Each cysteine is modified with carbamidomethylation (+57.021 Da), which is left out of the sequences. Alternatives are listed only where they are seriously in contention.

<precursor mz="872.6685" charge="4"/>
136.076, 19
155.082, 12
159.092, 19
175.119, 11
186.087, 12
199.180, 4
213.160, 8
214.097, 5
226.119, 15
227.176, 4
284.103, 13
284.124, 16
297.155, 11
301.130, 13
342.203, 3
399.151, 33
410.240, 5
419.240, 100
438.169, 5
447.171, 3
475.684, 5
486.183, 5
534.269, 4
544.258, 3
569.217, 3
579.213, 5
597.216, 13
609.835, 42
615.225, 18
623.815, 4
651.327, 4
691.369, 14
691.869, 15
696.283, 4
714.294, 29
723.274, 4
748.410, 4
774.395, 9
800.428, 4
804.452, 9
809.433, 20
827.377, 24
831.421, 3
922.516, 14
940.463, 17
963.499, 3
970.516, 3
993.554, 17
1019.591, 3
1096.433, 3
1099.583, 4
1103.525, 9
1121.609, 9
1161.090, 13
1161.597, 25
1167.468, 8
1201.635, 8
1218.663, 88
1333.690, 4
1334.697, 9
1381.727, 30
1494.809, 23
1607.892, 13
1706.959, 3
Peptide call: WNYDGSSTGQAPGEDSEVILYPQAIFKDPFR
Confidence: firm, 99%
Chemical formula: C158H227N39O51 | Monoisotopic mass: 3486.6368 Da | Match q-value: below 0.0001 | From protein: Glutamine synthetase (KK1_005408, A0A151U0G8) | Taxon: Cajanus cajan
Fragment assignments: 136.08 [imm(Y)]; 155.08 [int PG]; 159.09 [imm(W)]; 175.12 [y1]; 186.09 [int GQ]; 199.18 [int IL-CO]; 213.16 [int VI]; 226.12 [int PQ]; 227.18 [int IL]; 284.10 [b2-NH3]; 284.12 [int PGE]; 297.16 [int QAP]; 301.13 [b2]; 342.20 [int EVI]; 399.15 [int PGED]; 410.24 [int PQAI]; 419.24 [y3]; 447.17 [b3-NH3]; 486.18 [int PGEDS]; 534.27 [y4]; 609.84 [y10^2+]; 615.23 [int PGEDSE]; 691.37 [y11^2+]; 691.87 [y11^2+ isotope]; 723.27 [b6]; 774.40 [y20^3+]; 804.45 [y13^2+]; 809.43 [y6]; 922.52 [y7]; 993.55 [y8]; 1096.43 [b10]; 1121.61 [y9]; 1161.09 [y20^2+]; 1161.60 [y20^2+ isotope]; 1167.47 [b11]; 1201.64 [y10-NH3]; 1218.66 [y10]; 1381.73 [y11]; 1494.81 [y12]; 1607.89 [y13]; 1706.96 [y14]

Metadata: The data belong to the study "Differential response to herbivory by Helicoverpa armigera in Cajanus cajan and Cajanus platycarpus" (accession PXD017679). Source organism: Cajanus cajan. Leaf protein extraction, FASP digestion with trypsin, C18 stage-tip cleanup, LC-MS/MS on Q Exactive HF. The sample: material: leaf. Proteins were cut into peptides with trypsin. Mass spectrometer: Q Exactive HF.